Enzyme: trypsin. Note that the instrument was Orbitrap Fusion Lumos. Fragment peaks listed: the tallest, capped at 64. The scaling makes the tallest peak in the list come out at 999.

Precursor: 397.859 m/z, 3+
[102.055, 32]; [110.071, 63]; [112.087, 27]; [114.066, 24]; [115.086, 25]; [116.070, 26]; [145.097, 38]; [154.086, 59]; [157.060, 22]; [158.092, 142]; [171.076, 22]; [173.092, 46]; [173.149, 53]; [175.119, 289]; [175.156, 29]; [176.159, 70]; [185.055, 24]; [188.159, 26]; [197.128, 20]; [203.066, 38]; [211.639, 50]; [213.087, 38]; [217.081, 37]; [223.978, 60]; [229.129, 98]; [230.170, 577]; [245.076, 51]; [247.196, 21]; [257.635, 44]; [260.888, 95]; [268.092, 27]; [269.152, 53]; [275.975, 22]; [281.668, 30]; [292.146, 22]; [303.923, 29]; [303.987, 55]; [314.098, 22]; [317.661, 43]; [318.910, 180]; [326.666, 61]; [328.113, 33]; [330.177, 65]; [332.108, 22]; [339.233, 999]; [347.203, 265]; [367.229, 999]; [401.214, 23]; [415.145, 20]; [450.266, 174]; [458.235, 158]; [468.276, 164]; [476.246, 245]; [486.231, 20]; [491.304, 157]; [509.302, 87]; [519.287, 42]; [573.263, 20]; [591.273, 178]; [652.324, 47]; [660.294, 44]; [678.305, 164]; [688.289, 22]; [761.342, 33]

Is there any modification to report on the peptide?
Yes. Modification(s): a TMT 6/10/11-plex tag on the N-terminus and oxidation on M2.

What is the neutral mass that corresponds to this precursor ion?
Subtract 1.00728 from the m/z and multiply the result by 3: 1190.555 Da.

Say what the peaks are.
175.119 → y1 +R
347.203 → y3 +TA
476.246 → y4 +E
591.273 → y5 +D
678.305 → y6 +S
367.229 → b1 +(+229.16)-H
257.635 → b2²⁺ +M(+15.99)
158.092 → y1-NH3
229.129 → y2-NH3
330.177 → y3-NH3
458.235 → y4-H2O
573.263 → y5-H2O
660.294 → y6-H2O
761.342 → y7-CH4SO
450.266 → b2-CH4SO
292.146 → b3-H2O²⁺
652.324 → b4-CH4SO
339.233 → a1
145.097 → internal-TA-CO
173.092 → internal-TA
185.055 → internal-SD-H2O
203.066 → internal-SD
217.081 → internal-DE-CO
245.076 → internal-DE
314.098 → internal-SDE-H2O
332.108 → internal-SDE
102.055 → E immonium
110.071 → H immonium
112.087 → R-NH3 immonium
230.170 → cleaved tag

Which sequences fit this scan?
{"(+229.16)-HM(+15.99)SDETAR": 0.99}

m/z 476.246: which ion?
The signal at m/z 476.246 corresponds to y4, namely the last 4 residues (ETAR), charge 1+.